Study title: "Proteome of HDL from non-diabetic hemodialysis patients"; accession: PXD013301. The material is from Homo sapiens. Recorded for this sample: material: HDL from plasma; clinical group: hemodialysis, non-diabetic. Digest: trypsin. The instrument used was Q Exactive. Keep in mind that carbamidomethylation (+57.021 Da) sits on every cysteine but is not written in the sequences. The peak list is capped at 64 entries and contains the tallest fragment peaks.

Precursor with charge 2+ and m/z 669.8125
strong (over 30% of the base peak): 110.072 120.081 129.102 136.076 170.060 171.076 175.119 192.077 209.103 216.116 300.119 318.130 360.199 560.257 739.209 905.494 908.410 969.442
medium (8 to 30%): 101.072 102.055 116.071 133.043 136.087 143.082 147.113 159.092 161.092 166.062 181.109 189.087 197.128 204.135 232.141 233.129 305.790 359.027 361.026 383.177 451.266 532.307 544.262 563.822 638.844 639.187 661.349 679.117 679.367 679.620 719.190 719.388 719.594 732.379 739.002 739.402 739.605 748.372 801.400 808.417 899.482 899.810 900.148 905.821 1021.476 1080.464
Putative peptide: STELCGLW[+31.9898]QGR [high, 85%]; alternatively anything else [very low, 15%]
Molecular formula: C55H87N17O20S
Theoretical neutral mass: 1337.6034 Da
Error: +5.3 ppm
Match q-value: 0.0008
Protein match: Phosphatidylcholine-sterol acyltransferase (LCAT, P04180)
Order not shown by the fragments: S1-T2, G6-W8
Peak labels: 101.07 [immonium Q], 102.06 [immonium E], 133.04 [immonium C(cam)], 159.09 [immonium W], 161.09 [a2], 171.08 [b2-H2O], 175.12 [y1], 189.09 [b2], 232.14 [y2], 300.12 [b3-H2O], 318.13 [b3], 360.20 [y3], 560.26 [y4-H2O], 748.37 [y6], 908.41 [y7]